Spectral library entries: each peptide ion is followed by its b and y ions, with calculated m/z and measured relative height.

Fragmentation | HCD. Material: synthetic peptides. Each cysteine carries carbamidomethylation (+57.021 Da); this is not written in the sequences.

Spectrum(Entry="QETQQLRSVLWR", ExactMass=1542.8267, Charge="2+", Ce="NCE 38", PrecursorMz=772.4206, peak_mz=np.array([175.119, 643.870, 660.383, 361.198, 1183.643, 474.282, 258.108, 359.156, 573.351, 1369.722, 1070.559, 884.458, 529.317, 487.215, 971.490, 592.325, 685.365, 615.273, 442.733, 465.288, 816.484]), int=np.array([100, 47, 38, 23, 22, 20, 19, 12, 11, 9, 8, 7, 7, 6, 6, 5, 3, 3, 3, 3, 3]), label=["y1", "y10 2+", "y5", "y2", "b10", "y3", "b2", "b3", "y4", "b11", "b9", "b7", "y8 2+", "b4", "b8", "b10 2+", "b11 2+", "b5", "b7 2+", "y7 2+", "y6"])

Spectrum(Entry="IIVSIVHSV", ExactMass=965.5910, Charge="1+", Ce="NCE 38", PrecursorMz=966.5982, peak_mz=np.array([227.175, 342.177, 413.276, 205.118, 326.244, 740.430, 641.362]), int=np.array([100, 40, 36, 26, 25, 15, 5]), label=["b2", "y3", "b4", "y2", "b3", "y7", "y6"])

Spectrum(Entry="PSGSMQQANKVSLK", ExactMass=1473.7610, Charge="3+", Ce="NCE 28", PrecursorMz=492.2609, peak_mz=np.array([689.361, 645.845, 147.113, 759.472, 185.092, 688.435, 617.335, 347.229, 588.245, 446.297, 608.293, 460.186, 887.531, 573.819, 260.197, 329.146, 716.303, 242.114, 564.777, 380.240, 574.392]), int=np.array([100, 45, 23, 11, 11, 10, 9, 8, 8, 7, 6, 5, 5, 5, 4, 3, 3, 3, 2, 2, 2]), label=["y13 2+", "y12 2+", "y1", "y7", "b2", "y6", "y11 2+", "y3", "b6", "y4", "b12 2+", "b5", "y8", "y10 2+", "y2", "b4", "b7", "b3", "b11 2+", "y7 2+", "y5"])

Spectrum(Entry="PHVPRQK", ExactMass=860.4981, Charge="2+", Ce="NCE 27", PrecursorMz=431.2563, peak_mz=np.array([235.119, 528.325, 627.394, 382.730, 334.187, 764.453, 147.113, 358.204, 275.171, 715.400, 587.341, 314.200]), int=np.array([100, 85, 68, 57, 18, 13, 2, 2, 1, 1, 1, 1]), label=["b2", "y4", "y5", "y6 2+", "b3", "y6", "y1", "b6 2+", "y2", "b6", "b5", "y5 2+"])

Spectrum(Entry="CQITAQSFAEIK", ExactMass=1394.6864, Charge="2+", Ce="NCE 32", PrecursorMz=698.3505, peak_mz=np.array([289.096, 994.520, 1107.604, 893.473, 402.181, 694.377, 260.197, 147.113, 822.436, 460.277, 607.345, 389.239, 503.228, 574.265, 1235.663]), int=np.array([100, 56, 39, 27, 22, 20, 15, 13, 13, 11, 8, 6, 4, 1, 1]), label=["b2", "y9", "y10", "y8", "b3", "y6", "y2", "y1", "y7", "y4", "y5", "y3", "b4", "b5", "y11"])

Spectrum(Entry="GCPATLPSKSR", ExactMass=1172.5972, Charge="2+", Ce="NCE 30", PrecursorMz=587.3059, peak_mz=np.array([478.780, 956.552, 574.331, 218.059, 788.462, 687.415, 859.500, 558.795, 175.119, 394.735, 386.149, 430.253, 477.278, 262.151]), int=np.array([100, 52, 36, 21, 16, 8, 8, 3, 3, 1, 1, 1, 1, 1]), label=["y9 2+", "y9", "y5", "b2", "y7", "y6", "y8", "y10 2+", "y1", "y7 2+", "b4", "y8 2+", "y4", "y2"])